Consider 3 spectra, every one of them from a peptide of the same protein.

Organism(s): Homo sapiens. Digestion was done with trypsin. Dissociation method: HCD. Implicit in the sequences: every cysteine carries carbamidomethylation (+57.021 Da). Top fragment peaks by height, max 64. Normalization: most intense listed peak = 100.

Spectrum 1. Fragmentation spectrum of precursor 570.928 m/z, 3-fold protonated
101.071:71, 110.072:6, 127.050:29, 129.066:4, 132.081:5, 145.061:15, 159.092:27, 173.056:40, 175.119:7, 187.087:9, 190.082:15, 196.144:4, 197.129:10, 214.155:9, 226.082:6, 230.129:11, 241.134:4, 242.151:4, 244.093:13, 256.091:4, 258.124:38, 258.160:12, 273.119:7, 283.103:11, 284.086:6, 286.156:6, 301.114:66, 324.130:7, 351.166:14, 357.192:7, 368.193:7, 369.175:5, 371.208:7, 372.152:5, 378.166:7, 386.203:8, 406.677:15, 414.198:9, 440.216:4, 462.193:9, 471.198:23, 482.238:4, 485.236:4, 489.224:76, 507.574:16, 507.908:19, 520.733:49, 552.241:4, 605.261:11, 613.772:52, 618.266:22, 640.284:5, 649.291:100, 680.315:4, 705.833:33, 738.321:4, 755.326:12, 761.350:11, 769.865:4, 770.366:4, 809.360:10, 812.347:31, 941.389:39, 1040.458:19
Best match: GDQIAWVEGHEPGCR
Certainty: secure
Peak assignments: 175.119 -> y1 | 489.224 -> y4 | 618.266 -> y5 | 755.326 -> y6 | 378.166 -> y6²⁺ | 812.347 -> y7 | 406.677 -> y7²⁺ | 941.389 -> y8 | 471.198 -> y8²⁺ | 1040.458 -> y9 | 520.733 -> y9²⁺ | 613.772 -> y10²⁺ | 649.291 -> y11²⁺ | 705.833 -> y12²⁺ | 769.865 -> y13²⁺ | 173.056 -> b2 | 301.114 -> b3 | 414.198 -> b4 | 485.236 -> b5 | 462.193 -> y8-H2O²⁺ | 605.261 -> y10-NH3²⁺ | 640.284 -> y11-H2O²⁺ | 761.350 -> y13-NH3²⁺ | 283.103 -> b3-H2O | 284.086 -> b3-NH3 | 145.061 -> a2 | 273.119 -> a3 | 386.203 -> a4 | 214.155 -> int. QI-CO | 230.129 -> int. AW-CO | 242.151 -> int. QI | 244.093 -> int. DQ | 258.124 -> int. AW | 258.160 -> int. WV-CO | 286.156 -> int. WV | 324.130 -> int. EGH | 357.192 -> int. AWV | 371.208 -> int. IAW | 101.071 -> imm. Q | 110.072 -> imm. H | 159.092 -> imm. W | 770.366 -> y13²⁺+i

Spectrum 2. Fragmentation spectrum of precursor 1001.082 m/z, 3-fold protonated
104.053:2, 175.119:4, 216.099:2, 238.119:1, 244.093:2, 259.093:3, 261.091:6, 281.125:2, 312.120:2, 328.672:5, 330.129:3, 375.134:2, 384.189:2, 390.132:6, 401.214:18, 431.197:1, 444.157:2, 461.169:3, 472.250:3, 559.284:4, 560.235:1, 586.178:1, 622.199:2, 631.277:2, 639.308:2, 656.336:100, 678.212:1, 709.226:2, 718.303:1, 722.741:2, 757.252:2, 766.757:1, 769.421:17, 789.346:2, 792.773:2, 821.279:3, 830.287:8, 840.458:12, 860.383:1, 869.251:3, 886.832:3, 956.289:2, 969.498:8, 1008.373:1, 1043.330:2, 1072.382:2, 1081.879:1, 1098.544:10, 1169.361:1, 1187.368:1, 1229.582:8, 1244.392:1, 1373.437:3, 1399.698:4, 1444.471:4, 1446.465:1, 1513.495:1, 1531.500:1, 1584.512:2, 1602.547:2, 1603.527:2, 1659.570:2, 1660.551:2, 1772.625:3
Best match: EGGMSCSCSSGSGEASAGLMEEALPSAPER
Certainty: secure
Peak assignments: 175.119 -> y1 | 401.214 -> y3 | 472.250 -> y4 | 559.284 -> y5 | 656.336 -> y6 | 328.672 -> y6²⁺ | 769.421 -> y7 | 840.458 -> y8 | 969.498 -> y9 | 1098.544 -> y10 | 1229.582 -> y11 | 1399.698 -> y13 | 244.093 -> b3 | 375.134 -> b4 | 622.199 -> b6 | 709.226 -> b7 | 869.251 -> b8 | 956.289 -> b9 | 1043.330 -> b10 | 1187.368 -> b12 | 1244.392 -> b13 | 1373.437 -> b14 | 1444.471 -> b15 | 1531.500 -> b16 | 1602.547 -> b17 | 1659.570 -> b18 | 384.189 -> y3-NH3 | 639.308 -> y6-NH3 | 444.157 -> b5-H2O | 1169.361 -> b12-H2O | 1513.495 -> b16-H2O | 216.099 -> a3 | 259.093 -> int. EE | 261.091 -> int. ME | 312.120 -> int. EEA-H2O | 330.129 -> int. EEA | 390.132 -> int. MEE | 431.197 -> int. GLME | 461.169 -> int. MEEA | 104.053 -> imm. M

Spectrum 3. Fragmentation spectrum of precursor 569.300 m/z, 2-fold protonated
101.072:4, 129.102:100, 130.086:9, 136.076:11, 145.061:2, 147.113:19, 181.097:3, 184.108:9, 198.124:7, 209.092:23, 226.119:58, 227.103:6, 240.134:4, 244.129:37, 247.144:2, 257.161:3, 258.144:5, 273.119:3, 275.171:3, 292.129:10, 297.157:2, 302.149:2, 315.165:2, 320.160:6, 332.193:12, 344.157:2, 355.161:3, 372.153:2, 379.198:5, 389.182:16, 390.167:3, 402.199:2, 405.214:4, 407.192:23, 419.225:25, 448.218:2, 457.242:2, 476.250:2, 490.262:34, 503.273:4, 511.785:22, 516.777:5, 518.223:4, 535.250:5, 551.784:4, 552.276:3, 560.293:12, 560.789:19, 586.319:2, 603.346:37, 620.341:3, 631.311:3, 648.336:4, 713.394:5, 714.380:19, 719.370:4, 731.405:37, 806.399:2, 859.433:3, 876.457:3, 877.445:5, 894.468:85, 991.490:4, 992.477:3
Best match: DKYQLASGQK
Certainty: secure
Peak assignments: 147.113 -> y1 | 275.171 -> y2 | 332.193 -> y3 | 419.225 -> y4 | 490.262 -> y5 | 603.346 -> y6 | 731.405 -> y7 | 894.468 -> y8 | 511.785 -> y9²⁺ | 244.129 -> b2 | 407.192 -> b3 | 535.250 -> b4 | 648.336 -> b5 | 719.370 -> b6 | 806.399 -> b7 | 991.490 -> b9 | 129.102 -> y1-H2O | 130.086 -> y1-NH3 | 257.161 -> y2-H2O | 258.144 -> y2-NH3 | 315.165 -> y3-NH3 | 402.199 -> y4-NH3 | 586.319 -> y6-NH3 | 713.394 -> y7-H2O | 714.380 -> y7-NH3 | 876.457 -> y8-H2O | 877.445 -> y8-NH3 | 503.273 -> y9-NH3²⁺ | 226.119 -> b2-H2O | 227.103 -> b2-NH3 | 389.182 -> b3-H2O | 390.167 -> b3-NH3 | 518.223 -> b4-NH3 | 631.311 -> b5-NH3 | 379.198 -> a3 | 620.341 -> a5 | 560.293 -> prec-H2O²⁺ | 560.789 -> prec-NH3²⁺ | 145.061 -> int. SG | 273.119 -> int. SGQ | 292.129 -> int. YQ | 344.157 -> int. ASGQ | 405.214 -> int. YQL | 476.250 -> int. YQLA | 101.072 -> imm. Q | 136.076 -> imm. Y

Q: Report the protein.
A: Prolyl hydroxylase EGLN2 (EGLN2, Q96KS0).

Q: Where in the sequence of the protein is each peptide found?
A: EGGMSCSCSSGSGEASAGLMEEALPSAPER (147-176), GDQIAWVEGHEPGCR (237-251), DKYQLASGQK (385-394).

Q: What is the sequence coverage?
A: The protein has 407 residues and they cover 55 of them (14%).